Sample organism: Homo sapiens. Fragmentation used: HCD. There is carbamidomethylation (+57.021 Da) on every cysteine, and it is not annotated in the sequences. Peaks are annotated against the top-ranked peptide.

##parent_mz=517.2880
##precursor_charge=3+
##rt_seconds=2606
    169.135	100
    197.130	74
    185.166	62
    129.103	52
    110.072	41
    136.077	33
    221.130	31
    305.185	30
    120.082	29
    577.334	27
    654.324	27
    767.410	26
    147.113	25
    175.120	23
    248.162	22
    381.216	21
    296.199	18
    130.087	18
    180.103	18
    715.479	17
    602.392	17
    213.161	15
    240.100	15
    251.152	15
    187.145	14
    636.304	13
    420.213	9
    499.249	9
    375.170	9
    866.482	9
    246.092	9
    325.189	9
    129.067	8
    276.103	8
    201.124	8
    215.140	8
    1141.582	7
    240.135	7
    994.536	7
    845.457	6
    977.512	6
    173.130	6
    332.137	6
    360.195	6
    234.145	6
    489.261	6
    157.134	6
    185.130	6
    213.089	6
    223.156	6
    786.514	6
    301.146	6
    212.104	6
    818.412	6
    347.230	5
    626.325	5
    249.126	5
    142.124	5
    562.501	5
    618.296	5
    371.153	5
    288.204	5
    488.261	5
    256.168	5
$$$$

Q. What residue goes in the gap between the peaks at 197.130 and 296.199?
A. Subtraction gives 99.069, which matches the residue mass of valine (V) (99.068).

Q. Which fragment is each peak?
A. y1 +K at 147.113 | y2 +T at 248.162 | y3 +G at 305.185 | y4 +D at 420.213 | y6 +HP at 654.324 | y7 +I at 767.410 | y8 +V at 866.482 | y9 +Q at 994.536 | y10 +M[Oxidation] at 1141.582 | b2 +PV at 197.130 | b3 +V at 296.199 | y1-H2O at 129.103 | y1-NH3 at 130.087 | y5-H2O at 499.249 | y9-NH3 at 977.512 | y9-NH3^2 at 489.261 | a2 at 169.135 | internal VI-CO at 185.166 | internal PD at 213.089 | internal VI at 213.161 | internal IH-CO at 223.156 | internal IH at 251.152 | internal M[Oxidation]Q at 276.103 | internal VIM[Oxidation] at 360.195 | internal M[Oxidation]QV at 375.170 | internal VIM[Oxidation]Q at 488.261 | imm H at 110.072

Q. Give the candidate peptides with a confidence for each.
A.
#1 PVVIM[Oxidation]QVIHPDGTK (99%)